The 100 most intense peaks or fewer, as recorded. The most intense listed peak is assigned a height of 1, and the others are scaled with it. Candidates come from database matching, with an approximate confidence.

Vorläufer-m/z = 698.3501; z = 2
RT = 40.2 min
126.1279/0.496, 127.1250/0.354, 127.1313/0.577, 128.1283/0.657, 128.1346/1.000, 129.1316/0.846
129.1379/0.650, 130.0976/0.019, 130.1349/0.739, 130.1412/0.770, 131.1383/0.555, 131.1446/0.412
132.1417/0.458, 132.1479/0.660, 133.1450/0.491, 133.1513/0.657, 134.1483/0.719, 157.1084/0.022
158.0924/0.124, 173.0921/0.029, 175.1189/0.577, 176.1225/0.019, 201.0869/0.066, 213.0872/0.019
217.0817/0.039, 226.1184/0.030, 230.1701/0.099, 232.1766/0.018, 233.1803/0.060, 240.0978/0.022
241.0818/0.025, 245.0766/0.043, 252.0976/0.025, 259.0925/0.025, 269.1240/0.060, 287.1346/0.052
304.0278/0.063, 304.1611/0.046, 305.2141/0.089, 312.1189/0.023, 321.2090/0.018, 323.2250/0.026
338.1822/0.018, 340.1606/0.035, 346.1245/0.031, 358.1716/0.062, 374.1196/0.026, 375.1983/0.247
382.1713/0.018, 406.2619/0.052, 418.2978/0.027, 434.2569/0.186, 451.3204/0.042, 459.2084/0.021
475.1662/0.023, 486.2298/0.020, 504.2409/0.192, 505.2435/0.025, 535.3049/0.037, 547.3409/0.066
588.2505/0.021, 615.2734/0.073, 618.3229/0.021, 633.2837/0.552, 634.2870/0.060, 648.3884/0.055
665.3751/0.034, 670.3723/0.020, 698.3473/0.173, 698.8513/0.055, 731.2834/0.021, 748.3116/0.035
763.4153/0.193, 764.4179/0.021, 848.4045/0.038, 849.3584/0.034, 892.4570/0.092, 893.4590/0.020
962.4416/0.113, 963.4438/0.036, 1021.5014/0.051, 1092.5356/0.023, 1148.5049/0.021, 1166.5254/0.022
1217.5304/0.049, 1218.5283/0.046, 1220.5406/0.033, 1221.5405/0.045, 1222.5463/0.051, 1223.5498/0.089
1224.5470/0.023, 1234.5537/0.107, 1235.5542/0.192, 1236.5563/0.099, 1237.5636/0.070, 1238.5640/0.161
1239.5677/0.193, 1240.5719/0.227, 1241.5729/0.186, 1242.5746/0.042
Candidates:
1. [TMTpro]-ELTDEEAER (confident)
Modified residues: a TMTpro tag on the N-terminus; Calculated mass: 1394.6850 Da; Precursor error: +0.5 ppm; Explained intensity: 85%; Bond coverage: 8 of 8; Taxon: Rattus norvegicus; Precursor neutral mass: 1394.686 Da; Residues whose order the peaks leave open: none
Peaks accounted for: 126.1279 -> reporter ion, 127.1250 -> reporter ion, 127.1313 -> reporter ion, 128.1283 -> reporter ion, 128.1346 -> reporter ion, 129.1316 -> reporter ion, 129.1379 -> reporter ion, 130.1349 -> reporter ion, 130.1412 -> reporter ion, 131.1383 -> reporter ion, 131.1446 -> reporter ion, 132.1417 -> reporter ion, 132.1479 -> reporter ion, 133.1450 -> reporter ion, 133.1513 -> reporter ion, 134.1483 -> reporter ion, 157.1084 -> y1-18, 158.0924 -> y1-17, 173.0921 -> internal-EA-28, 175.1189 -> y1, 176.1225 -> y1 isotope, 201.0869 -> internal-EA, 217.0817 -> internal-TD, 241.0818 -> internal-EE-18, 245.0766 -> internal-DE, 259.0925 -> internal-EE, 287.1346 -> y2-17, 304.1611 -> y2, 305.2141 -> tag ion, 346.1245 -> internal-TDE, 358.1716 -> y3-17, 374.1196 -> internal-DEE, 375.1983 -> y3, 406.2619 -> a1, 434.2569 -> b1, 459.2084 -> internal-LTDE, 475.1662 -> internal-TDEE, 486.2298 -> y4-18, 504.2409 -> y4, 505.2435 -> y4 isotope, 547.3409 -> b2, 615.2734 -> y5-18, 633.2837 -> y5, 634.2870 -> y5 isotope, 648.3884 -> b3, 698.3473 -> p^2+, 698.8513 -> p^2+ isotope, 731.2834 -> y6-17, 748.3116 -> y6, 763.4153 -> b4, 764.4179 -> b4 isotope, 849.3584 -> y7, 892.4570 -> b5, 893.4590 -> b5 isotope, 962.4416 -> y8, 963.4438 -> y8 isotope, 1021.5014 -> b6, 1092.5356 -> b7

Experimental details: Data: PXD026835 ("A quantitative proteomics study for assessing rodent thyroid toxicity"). Species sampled: Rattus norvegicus. The sample: strain: Wistar (RjHan:WI), male; material: liver; fraction: 2. Proteins were subjected to digestion with trypsin. Instrument: Q Exactive HF, HCD.